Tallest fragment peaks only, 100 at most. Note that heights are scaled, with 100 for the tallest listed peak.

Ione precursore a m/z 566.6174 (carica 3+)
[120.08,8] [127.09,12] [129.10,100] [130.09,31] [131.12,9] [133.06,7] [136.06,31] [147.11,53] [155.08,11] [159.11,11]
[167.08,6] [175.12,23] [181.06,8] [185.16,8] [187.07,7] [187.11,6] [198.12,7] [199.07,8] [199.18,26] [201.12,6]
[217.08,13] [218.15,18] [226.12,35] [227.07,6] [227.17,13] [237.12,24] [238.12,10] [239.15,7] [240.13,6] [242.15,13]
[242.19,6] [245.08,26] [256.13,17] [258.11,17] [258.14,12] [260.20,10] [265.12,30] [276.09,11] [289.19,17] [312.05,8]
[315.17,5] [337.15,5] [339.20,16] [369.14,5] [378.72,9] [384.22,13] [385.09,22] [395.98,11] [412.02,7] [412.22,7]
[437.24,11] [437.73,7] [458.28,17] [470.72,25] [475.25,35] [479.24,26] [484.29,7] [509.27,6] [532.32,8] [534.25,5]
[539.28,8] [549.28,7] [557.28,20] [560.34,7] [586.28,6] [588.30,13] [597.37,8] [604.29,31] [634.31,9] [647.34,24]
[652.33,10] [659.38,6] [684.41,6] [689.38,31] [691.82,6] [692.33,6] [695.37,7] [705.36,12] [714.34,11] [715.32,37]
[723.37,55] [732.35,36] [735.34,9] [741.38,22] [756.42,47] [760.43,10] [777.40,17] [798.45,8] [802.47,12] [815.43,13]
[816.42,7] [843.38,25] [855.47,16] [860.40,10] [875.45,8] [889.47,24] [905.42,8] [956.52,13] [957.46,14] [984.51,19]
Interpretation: EDLKPSAPQQEGEAAK [99%]
Mods: none | Monoisotopic mass: 1696.8268 Da | Share of listed intensity explained: 43% | Bond coverage: 9 of 15 | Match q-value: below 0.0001
Peak annotations:
  129.10 y1-H2O
  130.09 y1-NH3
  147.11 y1
  201.12 y2-NH3
  217.08 a2
  218.15 y2
  227.07 b2-H2O
  238.12 int. PSA-H2O
  245.08 b2
  256.13 int. PSA
  258.11 int. GEA
  289.19 y3
  384.22 int. KPSA
  470.72 y9-NH3++
  475.25 y5
  479.24 y9++
  586.28 y6-H2O
  604.29 y6
  652.33 b6-H2O
  714.34 y7-H2O
  715.32 y7-NH3
  723.37 b7-H2O
  732.35 y7
  741.38 b7
  843.38 y8-NH3
  860.40 y8
  957.46 y9

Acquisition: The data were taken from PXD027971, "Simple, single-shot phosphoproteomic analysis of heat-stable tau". The study's record names Macaca mulatta and Rattus norvegicus. Sample details: material: dorsolateral prefrontal cortex; time: 25.3 years of age; age group: aged; extract: heat-stable fraction, total lysate (unenriched). Digestion: trypsin. Spectrometer: Q Exactive.